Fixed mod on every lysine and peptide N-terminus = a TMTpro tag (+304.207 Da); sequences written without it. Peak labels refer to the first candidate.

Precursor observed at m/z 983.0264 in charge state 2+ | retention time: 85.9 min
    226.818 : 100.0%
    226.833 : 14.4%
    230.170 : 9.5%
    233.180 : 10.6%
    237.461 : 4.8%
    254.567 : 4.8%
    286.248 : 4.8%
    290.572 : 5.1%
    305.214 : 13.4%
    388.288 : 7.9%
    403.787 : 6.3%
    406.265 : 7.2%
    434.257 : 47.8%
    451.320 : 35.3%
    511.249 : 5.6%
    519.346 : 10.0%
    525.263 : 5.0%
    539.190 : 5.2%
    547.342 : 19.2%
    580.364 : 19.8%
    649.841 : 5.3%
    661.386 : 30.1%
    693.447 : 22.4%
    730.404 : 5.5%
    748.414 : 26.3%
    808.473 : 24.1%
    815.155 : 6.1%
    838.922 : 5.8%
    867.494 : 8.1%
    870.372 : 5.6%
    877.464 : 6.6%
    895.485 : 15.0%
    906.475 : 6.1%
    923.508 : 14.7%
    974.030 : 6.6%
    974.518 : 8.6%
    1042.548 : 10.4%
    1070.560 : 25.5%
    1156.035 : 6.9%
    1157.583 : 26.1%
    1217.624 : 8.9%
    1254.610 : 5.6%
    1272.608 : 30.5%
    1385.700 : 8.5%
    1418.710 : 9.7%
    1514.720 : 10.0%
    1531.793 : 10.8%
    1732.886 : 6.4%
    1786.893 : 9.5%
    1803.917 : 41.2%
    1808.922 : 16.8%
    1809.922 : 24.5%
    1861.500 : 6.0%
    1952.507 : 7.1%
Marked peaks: 451.320 [y1 +K], 580.364 [y2 +E], 693.447 [y3 +L], 808.473 [y4 +D], 923.508 [y5 +D], 1070.560 [y6 +F], 1217.624 [y7 +F], 1418.710 [y9 +NS], 1531.793 [y10 +I], 434.257 [b1 +E], 547.342 [b2 +I], 661.386 [b3 +N], 748.414 [b4 +S], 895.485 [b5 +F], 1042.548 [b6 +F], 1157.583 [b7 +D], 1272.608 [b8 +D], 1385.700 [b9 +L], 1514.720 [b10 +E], 906.475 [y5-17], 730.404 [b4-18], 877.464 [b5-18], 1254.610 [b8-18], 406.265 [a1], 519.346 [a2], 867.494 [a5], 974.030 [precursor-18^2+], 974.518 [precursor-17^2+], 305.214 [cleaved tag]
Putative peptide: EINSFFDDLEK, confident, 99%
Modifications: only the fixed ones; Elemental formula: C77[13C]14H139N15[15N]4O28; Theoretical neutral mass: 1964.0388 Da; Protein: Uncharacterized protein (Bd2680, Q6MJT8); Protein positions: 1363-1373; Observed mass: 1964.038 Da

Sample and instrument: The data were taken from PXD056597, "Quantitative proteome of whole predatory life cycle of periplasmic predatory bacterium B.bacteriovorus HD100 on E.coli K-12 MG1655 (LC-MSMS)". Species sampled: Bdellovibrio bacteriovorus HD100. Sample details: strain: HD100 and K-12 MG1655; material: cell pellet; genotype: wild type; medium: Ca/HEPES buffer. The protease used was trypsin. Recorded on Orbitrap Fusion Lumos.